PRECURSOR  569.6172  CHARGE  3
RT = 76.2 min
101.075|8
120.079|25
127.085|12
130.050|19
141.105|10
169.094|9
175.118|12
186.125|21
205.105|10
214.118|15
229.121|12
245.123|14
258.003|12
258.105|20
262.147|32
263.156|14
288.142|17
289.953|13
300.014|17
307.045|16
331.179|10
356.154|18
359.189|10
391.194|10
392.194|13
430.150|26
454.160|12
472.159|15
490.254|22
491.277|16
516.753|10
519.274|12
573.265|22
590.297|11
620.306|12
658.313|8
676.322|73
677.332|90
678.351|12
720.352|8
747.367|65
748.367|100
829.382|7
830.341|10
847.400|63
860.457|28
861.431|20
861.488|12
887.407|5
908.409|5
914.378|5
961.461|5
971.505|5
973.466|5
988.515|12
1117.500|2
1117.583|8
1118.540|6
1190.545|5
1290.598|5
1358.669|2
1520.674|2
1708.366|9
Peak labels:
175.12  y1
262.15  y2
391.19  y3
490.25  y4
676.32  y6
747.37  y7
860.46  y8
988.52  y9
214.12  b2
590.30  b6
847.40  b8
245.12  y2-NH3
658.31  y6-H2O
573.27  b6-NH3
829.38  b8-H2O
186.13  a2
120.08  F immonium
First choice: NVGFTAEQLAGEVESR [secure, 99%]
Mods: none; Calculated monoisotopic mass: 1705.8271 Da; Error: +1.5 ppm; Intensity explained: 40%; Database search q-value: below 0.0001; Measured neutral mass: 1705.830 Da

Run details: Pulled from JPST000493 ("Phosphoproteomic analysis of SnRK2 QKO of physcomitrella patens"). The study looks for phosphoproteins that act downstream of SnRK2 protein kinases in abscisic acid (ABA) signalling in the moss Physcomitrella patens. Phosphoproteomes of a SnRK2 quadruple knockout mutant were measured by label-free LC-MS/MS, presumably alongside wild type. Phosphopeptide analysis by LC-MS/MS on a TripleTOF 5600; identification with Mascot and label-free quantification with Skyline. Sample details: organism: Physcomitrella patens. Protease used: trypsin. Analysis was carried out on TripleTOF 5600.